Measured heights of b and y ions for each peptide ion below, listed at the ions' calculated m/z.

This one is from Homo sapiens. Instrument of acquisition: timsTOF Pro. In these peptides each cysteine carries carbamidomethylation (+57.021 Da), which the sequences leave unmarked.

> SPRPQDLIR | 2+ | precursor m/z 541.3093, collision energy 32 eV
* [681.331,999] <b6>
* [401.287,788] <y3>
* [741.425,773] <y6>
* [794.416,472] <b7>
* [566.305,288] <b5>
* [341.193,285] <b3>
* [438.246,170] <b4>
* [907.500,154] <b8>
* [288.203,105] <y2>
* [516.314,69] <y4>
* [644.373,62] <y5>

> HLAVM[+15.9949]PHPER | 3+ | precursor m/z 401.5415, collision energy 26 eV
* [401.214,999] <y3>
* [635.326,560] <y5>
* [318.167,458] <y5^2>
* [251.150,439] <b2>
* [391.684,414] <y6^2>
* [421.256,407] <b4>
* [450.231,363] <b8^2>
* [304.162,325] <y2>
* [322.187,318] <b3>
* [782.361,305] <y6>
* [533.279,159] <y9^2>
* [538.273,159] <y4>

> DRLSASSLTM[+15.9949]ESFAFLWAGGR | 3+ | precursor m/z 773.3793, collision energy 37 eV
* [546.278,999] <y5>
* [659.362,361] <y6>
* [806.431,290] <y7>
* [360.199,153] <y4>
* [630.321,147] <b6>
* [472.251,123] <b4>
* [877.468,117] <y8>
* [830.437,116] <b8>
* [931.484,114] <b9>
* [647.801,109] <b12^2>
* [466.246,89] <b9^2>
* [604.285,86] <b11^2>
* [744.851,86] <y13^2>
* [272.135,85] <b2>
* [756.854,84] <b14^2>
* [289.162,80] <y3>
* [1111.568,71] <y10>
* [543.289,69] <b5>
* [385.219,68] <b3>
* [1078.520,66] <b10>
* [721.335,64] <b13^2>
* [1015.488,53] <b18^2>
* [539.763,51] <b10^2>
* [888.425,45] <y16^2>
* [1024.536,45] <y9>
* [830.388,40] <b15^2>
* [967.459,39] <y18^2>
* [1294.594,39] <b12>
* [717.353,32] <b7>
* [979.969,32] <b17^2>
* [1512.700,32] <b14>
* [439.238,18] <y8^2>
* [1207.562,15] <b11>
* [1240.611,14] <y11>

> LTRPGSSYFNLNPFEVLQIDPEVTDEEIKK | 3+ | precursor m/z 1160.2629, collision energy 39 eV
* [618.822,999] <b11^2>
* [708.367,904] <y12^2>
* [1236.637,841] <b11>
* [724.370,831] <b13^2>
* [862.426,820] <b15^2>
* [594.311,725] <y10^2>
* [1122.076,704] <y19^2>
* [1146.587,662] <b20^2>
* [1032.531,589] <b18^2>
* [862.452,568] <y7>
* [1187.615,547] <y10>
* [1089.073,536] <b19^2>
* [911.960,473] <b16^2>
* [1350.680,452] <b12>
* [646.377,431] <y5>
* [1302.642,379] <y11>
* [517.334,358] <y4>
* [1390.705,358] <y23^2>
* [562.280,273] <b10^2>
* [761.404,252] <y6>
* [862.442,242] <b8>
* [1178.618,116] <y20^2>

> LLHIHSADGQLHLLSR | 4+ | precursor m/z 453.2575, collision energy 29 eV
* [625.378,999] <y5>
* [488.319,943] <y4>
* [313.193,322] <y5^2>
* [1109.606,250] <y10>
* [519.788,244] <y9^2>
* [364.234,236] <b3>
* [262.151,180] <y2>
* [1038.569,178] <y9>
* [307.692,172] <b5^2>
* [375.235,172] <y3>
* [667.352,169] <y12^2>
* [866.521,130] <y7>
* [1196.638,117] <y11>
* [477.318,111] <b4>
* [944.495,86] <b9>
* [1072.553,83] <b10>
* [614.377,67] <b5>
* [923.542,33] <y8>
* [738.462,28] <y6>

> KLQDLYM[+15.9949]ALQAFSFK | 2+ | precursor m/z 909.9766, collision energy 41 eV
* [599.319,999] <y5>
* [381.213,838] <y3>
* [911.499,717] <y8>
* [908.455,575] <b7>
* [294.181,535] <y2>
* [528.282,444] <y4>
* [598.356,414] <b5>
* [485.272,383] <b4>
* [761.419,363] <b6>
* [370.245,353] <b3>
* [727.377,323] <y6>
* [1092.576,242] <b9>
* [840.461,212] <y7>
* [1221.597,101] <y10>

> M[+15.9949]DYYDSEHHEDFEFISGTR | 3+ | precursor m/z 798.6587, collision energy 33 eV
* [340.690,999] <y6^2>
* [984.922,987] <y16^2>
* [903.390,963] <y15^2>
* [845.876,809] <y14^2>
* [1066.453,809] <y17^2>
* [669.310,761] <y11^2>
* [597.711,749] <b9^2>
* [737.839,701] <y12^2>
* [533.304,678] <y5>
* [956.484,619] <y8>
* [420.220,583] <y4>
* [719.746,559] <b11^2>
* [1123.967,547] <y18^2>
* [680.373,535] <y6>
* [333.188,476] <y3>
* [931.336,369] <b14^2>
* [857.802,345] <b13^2>
* [589.196,274] <b4>
* [704.223,262] <b5>
* [920.298,250] <b7>
* [1194.416,250] <b9>
* [426.133,155] <b3>

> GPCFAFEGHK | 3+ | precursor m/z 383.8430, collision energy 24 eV
* [617.304,999] <y5>
* [470.236,790] <y4>
* [284.172,647] <y2>
* [688.341,647] <y6>
* [533.218,571] <b5>
* [315.112,561] <b3>
* [341.193,380] <y3>
* [835.410,342] <y7>

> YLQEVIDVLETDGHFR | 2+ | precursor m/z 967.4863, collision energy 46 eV
* [534.256,999] <b4>
* [861.385,375] <y7>
* [277.155,342] <b2>
* [746.408,330] <b6>
* [732.342,314] <y6>
* [322.187,294] <y2>
* [516.268,281] <y4>
* [861.435,281] <b7>
* [974.469,273] <y8>
* [459.246,269] <y3>
* [633.324,265] <b5>
* [405.213,261] <b3>
* [631.295,241] <y5>
* [960.504,241] <b8>
* [1301.648,179] <y11>
* [1073.588,171] <b9>
* [1073.537,167] <y9>
* [1303.678,135] <b11>
* [1188.564,122] <y10>
* [1529.759,106] <y13>
* [1400.717,90] <y12>
* [1657.818,90] <y14>

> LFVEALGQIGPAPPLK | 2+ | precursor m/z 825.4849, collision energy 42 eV
* [454.302,999] <y4>
* [977.578,547] <y10>
* [679.414,514] <y7>
* [560.308,501] <b5>
* [260.197,399] <y2>
* [622.392,396] <y6>
* [360.228,369] <b3>
* [792.498,320] <y8>
* [261.160,303] <b2>
* [1090.662,247] <y11>
* [1290.742,237] <y13>
* [971.556,234] <b9>
* [673.392,231] <b6>
* [489.271,224] <b4>
* [730.413,208] <b7>
* [1161.699,188] <y12>
* [357.250,171] <y3>
* [1389.810,171] <y14>
* [1390.773,171] <b14>
* [1196.667,165] <b12>
* [1028.578,158] <b10>
* [525.340,125] <y5>
* [858.472,125] <b8>
* [920.556,115] <y9>

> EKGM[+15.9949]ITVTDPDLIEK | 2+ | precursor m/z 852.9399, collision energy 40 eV
* [389.239,999] <y3>
* [575.286,986] <b5>
* [258.145,779] <b2>
* [502.324,675] <y4>
* [991.477,597] <b9>
* [930.478,558] <y8>
* [714.403,545] <y6>
* [1243.678,441] <y11>
* [829.430,363] <y7>
* [462.202,272] <b4>
* [1390.713,143] <y12>

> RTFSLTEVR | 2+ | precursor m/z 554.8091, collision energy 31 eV
* [274.187,999] <y2>
* [504.278,945] <y4>
* [706.388,881] <b6>
* [835.431,849] <b7>
* [934.499,806] <b8>
* [704.394,763] <y6>
* [605.341,709] <b5>
* [851.462,623] <y7>
* [492.257,601] <b4>
* [403.230,559] <y3>
* [952.510,537] <y8>
* [617.362,129] <y5>